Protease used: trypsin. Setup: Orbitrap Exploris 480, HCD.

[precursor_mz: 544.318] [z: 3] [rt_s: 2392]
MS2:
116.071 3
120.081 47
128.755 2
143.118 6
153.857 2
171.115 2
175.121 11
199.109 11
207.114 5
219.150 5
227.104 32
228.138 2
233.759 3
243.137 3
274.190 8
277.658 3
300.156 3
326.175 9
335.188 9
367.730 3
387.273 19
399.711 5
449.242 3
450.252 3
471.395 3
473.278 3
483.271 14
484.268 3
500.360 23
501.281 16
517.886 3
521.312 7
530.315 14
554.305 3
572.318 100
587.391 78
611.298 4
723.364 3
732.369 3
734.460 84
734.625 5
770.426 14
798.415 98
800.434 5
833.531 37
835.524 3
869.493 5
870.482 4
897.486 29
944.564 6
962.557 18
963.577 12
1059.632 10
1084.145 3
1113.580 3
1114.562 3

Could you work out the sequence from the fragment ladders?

The precursor at m/z 544.318 with charge 3+ has a neutral mass of 1629.932 Da.

y-ion series, C-terminus onward, starting at 19.018 (water plus a proton):
y1 175.121: +156.103 = R
y2 274.190: +99.069 = V
y3 387.273: +113.083 = L/I
y4 500.360: +113.087 = L/I
y5 587.391: +87.031 = S
y6 734.460: +147.069 = F
y7 833.531: +99.071 = V
y8 962.557: +129.026 = E
Gap from the last y ion to MH+: 668.38 = a gap (residues unknown)

b series, read from the N-terminus, starting from a proton (1.007):
b(n) 501.281: +500.274 = a gap (residues unknown)
b(n) 572.318: +71.037 = A
b(n) 798.415: +226.097 = a gap, perhaps E + P
b(n) 897.486: +99.071 = V

Given the precursor mass, the b ion at 572.318 and the y ion at 962.557 break bonds that are 97.07 apart: P

Sequence with mass gaps: <500.274>APEVFSLLVR. I and L are not distinguished.

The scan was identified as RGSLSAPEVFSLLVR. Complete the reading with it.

RGSLS weighs 500.271, for the gap of 500.274.
Total: 1629.920 Da calculated, 1629.932 Da from the precursor.

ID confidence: firm
Matched peaks:
175.121 y1+
274.190 y2+
387.273 y3+
500.360 y4+
587.391 y5+
734.460 y6+
367.730 y6++
833.531 y7+
962.557 y8+
1059.632 y9+
530.315 y9++
501.281 b5+
572.318 b6+
335.188 b7++
798.415 b8+
399.711 b8++
897.486 b9+
449.242 b9++
944.564 y8-H2O+
473.278 y8-NH3++
521.312 y9-H2O++
483.271 b5-H2O+
554.305 b6-H2O+
277.658 b6-H2O++
1113.580 b11-H2O+
1114.562 b11-NH3+
869.493 a9+
199.109 int(PE-CO)
227.104 int(PE)
326.175 int(PEV)
120.081 imm F